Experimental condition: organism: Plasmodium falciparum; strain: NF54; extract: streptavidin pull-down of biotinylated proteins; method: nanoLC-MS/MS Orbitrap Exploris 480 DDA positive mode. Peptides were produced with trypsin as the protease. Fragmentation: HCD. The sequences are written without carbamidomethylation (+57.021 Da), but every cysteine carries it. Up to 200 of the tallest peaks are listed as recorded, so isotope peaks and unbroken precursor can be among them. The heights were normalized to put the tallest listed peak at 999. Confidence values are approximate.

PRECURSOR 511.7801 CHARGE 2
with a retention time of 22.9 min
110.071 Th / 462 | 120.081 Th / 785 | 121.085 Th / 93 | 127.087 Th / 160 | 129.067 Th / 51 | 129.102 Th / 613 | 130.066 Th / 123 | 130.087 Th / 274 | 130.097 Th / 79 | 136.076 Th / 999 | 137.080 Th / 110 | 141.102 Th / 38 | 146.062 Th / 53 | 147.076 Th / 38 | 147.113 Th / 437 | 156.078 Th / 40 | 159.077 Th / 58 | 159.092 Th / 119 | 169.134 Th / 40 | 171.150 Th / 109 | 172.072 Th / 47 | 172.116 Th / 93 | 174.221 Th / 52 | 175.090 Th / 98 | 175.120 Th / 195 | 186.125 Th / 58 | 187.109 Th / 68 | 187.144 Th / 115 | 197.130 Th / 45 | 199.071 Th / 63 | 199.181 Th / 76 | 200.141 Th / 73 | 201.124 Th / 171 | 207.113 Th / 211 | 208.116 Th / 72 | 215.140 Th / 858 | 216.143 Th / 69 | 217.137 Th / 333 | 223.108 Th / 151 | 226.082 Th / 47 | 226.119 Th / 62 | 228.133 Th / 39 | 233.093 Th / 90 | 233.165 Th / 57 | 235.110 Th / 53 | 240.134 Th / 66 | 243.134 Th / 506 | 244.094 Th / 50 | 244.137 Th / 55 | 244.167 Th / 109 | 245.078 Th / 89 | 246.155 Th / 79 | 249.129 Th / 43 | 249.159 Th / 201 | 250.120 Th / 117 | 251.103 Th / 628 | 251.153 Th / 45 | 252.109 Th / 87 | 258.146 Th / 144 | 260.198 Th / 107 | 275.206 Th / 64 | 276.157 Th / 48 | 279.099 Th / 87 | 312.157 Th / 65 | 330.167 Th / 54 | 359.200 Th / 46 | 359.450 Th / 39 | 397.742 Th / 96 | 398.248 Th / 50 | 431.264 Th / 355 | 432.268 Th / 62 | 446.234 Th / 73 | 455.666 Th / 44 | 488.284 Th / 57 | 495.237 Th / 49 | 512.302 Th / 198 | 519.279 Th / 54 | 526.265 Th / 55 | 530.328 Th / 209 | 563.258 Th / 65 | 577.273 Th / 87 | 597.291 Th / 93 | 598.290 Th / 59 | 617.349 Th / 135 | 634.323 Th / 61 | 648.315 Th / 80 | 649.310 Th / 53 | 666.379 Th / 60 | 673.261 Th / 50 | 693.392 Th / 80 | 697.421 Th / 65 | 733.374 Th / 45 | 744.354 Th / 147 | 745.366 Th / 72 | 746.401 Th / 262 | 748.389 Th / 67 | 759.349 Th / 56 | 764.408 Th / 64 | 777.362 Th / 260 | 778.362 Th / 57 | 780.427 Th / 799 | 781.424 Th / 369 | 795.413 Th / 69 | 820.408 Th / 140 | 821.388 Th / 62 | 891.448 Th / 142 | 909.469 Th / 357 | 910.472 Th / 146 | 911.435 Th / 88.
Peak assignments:
129.102,y1-H2O+
130.087,y1-NH3+
136.076,imm Y
137.080,imm Y isotope
147.113,y1+
215.140,a2+
216.143,a2+ isotope
243.134,b2+
244.137,b2+ isotope
260.198,y2+
312.157,b3-H2O+
330.167,b3+
431.264,y4+
432.268,y4+ isotope
446.234,y8-H2O++
530.328,y5+
649.310,b6+
693.392,y6+
780.427,y7+
781.424,y7+ isotope
891.448,y8-H2O+
909.469,y8+
910.472,y8+ isotope
Assignment: IESYVGNLK
P(correct): 0.99
Formula: C46H75N11O15 | Error: +1.2 ppm | Share of listed intensity explained: 42% | Bonds covered: 8 of 8 | Order not fixed by the main ion series: none